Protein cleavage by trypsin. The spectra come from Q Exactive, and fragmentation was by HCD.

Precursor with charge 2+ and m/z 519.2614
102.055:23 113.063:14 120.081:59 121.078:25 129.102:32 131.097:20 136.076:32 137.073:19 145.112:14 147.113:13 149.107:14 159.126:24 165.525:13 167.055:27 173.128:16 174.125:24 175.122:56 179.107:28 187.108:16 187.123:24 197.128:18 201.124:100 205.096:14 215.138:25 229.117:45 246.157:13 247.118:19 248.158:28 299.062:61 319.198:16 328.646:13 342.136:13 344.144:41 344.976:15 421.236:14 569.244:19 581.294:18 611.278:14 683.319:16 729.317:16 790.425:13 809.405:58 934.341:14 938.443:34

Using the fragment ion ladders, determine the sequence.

With a charge of 2+, the precursor at m/z 519.2614 amounts to 1036.508 Da as a neutral molecule.

Take water plus a proton (19.018) as the start and read the y series from the C-terminus:
y1 147.113: +128.095 = K
y2 248.158: +101.045 = T
y3 319.198: +71.040 = A
y5 581.294: +262.096 = maybe D + F, or M + M; order not shown
y7 809.405: +228.111 = maybe D + L/I, or E + V, or M + P; order not shown
y8 938.443: +129.038 = E
Gap between the last y ion and the whole peptide (MH+): 99.07 = V

Stepping through the b ions from the N-terminus, beginning from a proton (1.007):
b2 229.117: +228.110 = maybe D + L/I, or E + V, or M + P; order not shown
b3 344.144: +115.027 = D

From b 344.144, y 581.294 and the neutral mass: 113.08 = L/I

Sequence with mass gaps: VEDL(262.096 Da)ATK. Mass does not tell L from I, so L stands for either.

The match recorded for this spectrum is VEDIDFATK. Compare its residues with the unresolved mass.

- DF: calculated 262.095, observed 262.096
The whole peptide comes to 1036.508 Da, against 1036.508 measured.

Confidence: near certain
Fragment assignments: 147.113 = y1 | 248.158 = y2 | 319.198 = y3 | 581.294 = y5 | 809.405 = y7 | 938.443 = y8 | 229.117 = b2 | 344.144 = b3 | 129.102 = y1-H2O | 201.124 = a2 | 102.055 = imm. E | 120.081 = imm. F